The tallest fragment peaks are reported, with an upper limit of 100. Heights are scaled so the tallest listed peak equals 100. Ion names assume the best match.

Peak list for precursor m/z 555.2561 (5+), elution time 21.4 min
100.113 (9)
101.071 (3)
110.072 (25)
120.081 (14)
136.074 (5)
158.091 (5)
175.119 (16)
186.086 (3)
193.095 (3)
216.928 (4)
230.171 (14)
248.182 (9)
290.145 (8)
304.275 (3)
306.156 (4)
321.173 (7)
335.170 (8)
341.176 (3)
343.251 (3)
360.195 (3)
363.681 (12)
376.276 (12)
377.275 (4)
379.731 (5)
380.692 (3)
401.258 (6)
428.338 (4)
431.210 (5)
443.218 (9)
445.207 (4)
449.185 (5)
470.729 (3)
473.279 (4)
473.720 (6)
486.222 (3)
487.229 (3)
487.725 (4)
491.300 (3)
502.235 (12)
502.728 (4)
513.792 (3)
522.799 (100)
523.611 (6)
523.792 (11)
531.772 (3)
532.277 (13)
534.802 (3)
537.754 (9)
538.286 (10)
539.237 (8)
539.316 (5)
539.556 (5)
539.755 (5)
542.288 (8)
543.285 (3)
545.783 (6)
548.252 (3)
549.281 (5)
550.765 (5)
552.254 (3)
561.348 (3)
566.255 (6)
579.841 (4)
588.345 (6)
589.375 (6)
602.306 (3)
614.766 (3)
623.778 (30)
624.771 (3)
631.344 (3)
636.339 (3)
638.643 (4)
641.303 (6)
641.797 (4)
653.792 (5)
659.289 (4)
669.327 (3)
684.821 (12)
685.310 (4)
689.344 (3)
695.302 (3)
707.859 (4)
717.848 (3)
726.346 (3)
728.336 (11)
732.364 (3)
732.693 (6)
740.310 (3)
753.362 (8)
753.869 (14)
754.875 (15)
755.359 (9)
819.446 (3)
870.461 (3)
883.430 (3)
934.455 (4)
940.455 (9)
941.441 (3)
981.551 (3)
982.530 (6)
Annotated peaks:
m/z 175.119: y1 +R
m/z 306.156: y2 +M
m/z 443.218: y3 +H
m/z 542.288: y4 +V
m/z 689.344: y5 +F
m/z 883.430: y7 +GH
m/z 940.455: y8 +G
m/z 470.729: y8++
m/z 641.303: y11++ +GFH
m/z 684.821: y12++ +S
m/z 728.336: y13++ +S
m/z 532.277: b4
m/z 669.327: b5 +H
m/z 335.170: b5++
m/z 726.346: b6 +G
m/z 363.681: b6++
m/z 445.207: b7++ +Y
m/z 473.720: b8++ +G
m/z 502.235: b9++ +G
m/z 537.754: b10++ +A
m/z 566.255: b11++ +G
m/z 623.778: b12++ +D
m/z 659.289: b13++ +A
m/z 695.302: b21+++
m/z 158.091: y1-NH3
m/z 614.766: b12-H2O++
m/z 186.086: internal-GGA
m/z 110.072: immonium H
m/z 120.081: immonium F
m/z 136.074: immonium Y
m/z 230.171: tag ion
Matches:
1) (tmt)-GMGGHGYGGAGDASSGFHGGHFVHMR (prob. 99%)
Modified residues: a TMT 6/10/11-plex tag on the N-terminus; Chemical formula: C116[13C]4H171N38[15N]O34S2; Theoretical neutral mass: 2771.2397 Da; Precursor error: +1.6 ppm; Share of listed intensity explained: 38%; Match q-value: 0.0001

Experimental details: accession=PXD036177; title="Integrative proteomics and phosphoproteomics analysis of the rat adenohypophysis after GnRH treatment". Species of origin: Rattus norvegicus. Digestion of the proteins employed trypsin. Which instrument and fragmentation? Q Exactive HF and HCD.